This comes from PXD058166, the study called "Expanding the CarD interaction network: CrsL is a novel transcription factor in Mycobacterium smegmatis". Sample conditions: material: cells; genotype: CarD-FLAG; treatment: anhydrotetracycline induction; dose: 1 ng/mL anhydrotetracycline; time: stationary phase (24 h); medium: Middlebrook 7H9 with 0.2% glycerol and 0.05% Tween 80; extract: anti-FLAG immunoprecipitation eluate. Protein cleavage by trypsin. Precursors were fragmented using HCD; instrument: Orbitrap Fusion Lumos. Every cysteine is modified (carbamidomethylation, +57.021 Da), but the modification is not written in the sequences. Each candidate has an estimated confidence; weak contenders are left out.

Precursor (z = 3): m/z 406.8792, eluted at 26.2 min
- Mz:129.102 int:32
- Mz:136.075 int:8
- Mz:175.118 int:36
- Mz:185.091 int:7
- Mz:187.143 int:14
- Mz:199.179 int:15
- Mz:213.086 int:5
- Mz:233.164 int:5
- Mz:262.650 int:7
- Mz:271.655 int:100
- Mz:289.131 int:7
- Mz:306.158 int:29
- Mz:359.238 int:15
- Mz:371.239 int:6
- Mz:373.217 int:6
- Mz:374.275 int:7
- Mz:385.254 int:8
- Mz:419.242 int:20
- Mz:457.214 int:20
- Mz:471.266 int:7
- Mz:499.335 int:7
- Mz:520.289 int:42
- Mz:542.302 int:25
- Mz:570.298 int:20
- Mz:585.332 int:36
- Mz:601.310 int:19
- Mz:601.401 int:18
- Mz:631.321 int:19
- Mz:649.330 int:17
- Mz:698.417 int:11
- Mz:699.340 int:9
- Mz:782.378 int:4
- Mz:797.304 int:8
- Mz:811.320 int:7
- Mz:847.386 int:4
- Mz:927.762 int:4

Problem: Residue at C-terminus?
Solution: Arginine, written R.

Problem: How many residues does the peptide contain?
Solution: 11 residues.

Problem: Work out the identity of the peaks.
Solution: y(1) +R = 175.118, y(2) +M = 306.158, y(3) +L = 419.242, y(4) +T = 520.289, y(5) +E = 649.330, b(5) = 457.214, b(6) +I = 570.298, b(7) +E = 699.340, y(2)-17 = 289.131, y(5)-18 = 631.321, b(8)-18 = 782.378, a(6) = 542.302

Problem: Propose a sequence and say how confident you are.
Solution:
1. AGRDGIETLMR, very high